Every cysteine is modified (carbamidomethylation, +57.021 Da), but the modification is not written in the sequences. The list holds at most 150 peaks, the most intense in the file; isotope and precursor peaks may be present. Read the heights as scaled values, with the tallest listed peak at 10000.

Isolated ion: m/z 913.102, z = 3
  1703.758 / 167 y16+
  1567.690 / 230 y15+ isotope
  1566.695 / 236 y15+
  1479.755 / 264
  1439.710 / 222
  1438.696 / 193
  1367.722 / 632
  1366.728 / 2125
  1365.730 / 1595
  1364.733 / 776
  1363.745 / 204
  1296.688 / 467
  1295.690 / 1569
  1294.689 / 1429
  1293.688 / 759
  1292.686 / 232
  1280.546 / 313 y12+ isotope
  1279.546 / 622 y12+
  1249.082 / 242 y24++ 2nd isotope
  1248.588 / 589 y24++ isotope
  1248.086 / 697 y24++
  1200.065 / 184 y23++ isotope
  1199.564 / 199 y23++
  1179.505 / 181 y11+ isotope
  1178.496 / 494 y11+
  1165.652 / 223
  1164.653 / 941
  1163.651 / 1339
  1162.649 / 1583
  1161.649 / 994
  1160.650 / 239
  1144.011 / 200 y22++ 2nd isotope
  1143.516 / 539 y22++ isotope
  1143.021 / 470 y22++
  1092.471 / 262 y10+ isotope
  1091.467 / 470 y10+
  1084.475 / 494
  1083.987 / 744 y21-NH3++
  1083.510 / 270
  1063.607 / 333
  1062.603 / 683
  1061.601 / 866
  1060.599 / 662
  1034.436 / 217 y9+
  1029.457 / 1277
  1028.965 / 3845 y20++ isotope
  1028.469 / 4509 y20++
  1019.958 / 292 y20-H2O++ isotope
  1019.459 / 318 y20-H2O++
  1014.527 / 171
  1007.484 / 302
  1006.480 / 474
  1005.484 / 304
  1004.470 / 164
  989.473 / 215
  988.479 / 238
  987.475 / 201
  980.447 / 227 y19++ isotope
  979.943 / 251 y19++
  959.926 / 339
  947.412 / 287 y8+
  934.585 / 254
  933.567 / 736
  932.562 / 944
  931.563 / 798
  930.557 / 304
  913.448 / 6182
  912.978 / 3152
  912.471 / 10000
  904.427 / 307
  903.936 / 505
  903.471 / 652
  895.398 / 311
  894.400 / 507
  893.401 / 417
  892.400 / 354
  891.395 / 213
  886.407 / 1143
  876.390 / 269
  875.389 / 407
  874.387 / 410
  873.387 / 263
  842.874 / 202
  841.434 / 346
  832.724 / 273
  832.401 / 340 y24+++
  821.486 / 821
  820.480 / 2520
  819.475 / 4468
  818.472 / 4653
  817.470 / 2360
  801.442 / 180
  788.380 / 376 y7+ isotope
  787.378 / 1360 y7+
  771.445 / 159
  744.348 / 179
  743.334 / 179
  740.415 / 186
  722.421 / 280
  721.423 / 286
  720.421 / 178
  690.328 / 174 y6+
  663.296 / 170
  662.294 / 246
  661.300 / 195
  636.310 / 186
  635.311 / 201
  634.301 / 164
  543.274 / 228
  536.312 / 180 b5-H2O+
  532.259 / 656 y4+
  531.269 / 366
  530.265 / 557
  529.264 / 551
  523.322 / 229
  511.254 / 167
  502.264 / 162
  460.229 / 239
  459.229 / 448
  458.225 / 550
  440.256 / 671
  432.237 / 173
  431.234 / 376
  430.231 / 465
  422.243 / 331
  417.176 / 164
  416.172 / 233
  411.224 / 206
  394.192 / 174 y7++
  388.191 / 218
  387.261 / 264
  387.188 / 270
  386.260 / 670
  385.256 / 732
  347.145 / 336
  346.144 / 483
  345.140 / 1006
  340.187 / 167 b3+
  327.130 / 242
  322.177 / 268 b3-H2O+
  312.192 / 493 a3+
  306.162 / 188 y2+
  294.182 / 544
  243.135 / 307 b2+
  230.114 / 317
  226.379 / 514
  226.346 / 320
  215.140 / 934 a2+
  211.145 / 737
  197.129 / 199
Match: ELPLTQPPSAHSSITSGSCPGTPEMR
Confidence: 0.99
Chemical formula: C114H185N33O41S2; From protein: Protein TANC2 (TANC2, Q9HCD6); Protein positions: 413-438; Protein's organism: Homo sapiens; Precursor neutral mass: 2736.284 Da; Order not shown by the fragments: E1-L2, T5-Q6, P8-A10, S12-I14, G21-T22, P23-E24, M25-R26

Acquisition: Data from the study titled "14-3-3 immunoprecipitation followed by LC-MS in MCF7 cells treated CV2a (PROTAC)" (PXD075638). organism=Homo sapiens. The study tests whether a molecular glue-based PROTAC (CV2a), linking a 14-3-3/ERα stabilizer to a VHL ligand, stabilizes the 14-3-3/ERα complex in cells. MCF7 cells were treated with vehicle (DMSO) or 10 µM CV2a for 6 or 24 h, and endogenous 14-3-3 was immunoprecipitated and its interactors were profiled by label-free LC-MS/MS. Sample details: strain: MCF7; material: cells; extract: pan-14-3-3 immunoprecipitation. Protease used: trypsin. The instrument in this experiment was Orbitrap Exploris 480; ions were fragmented by HCD.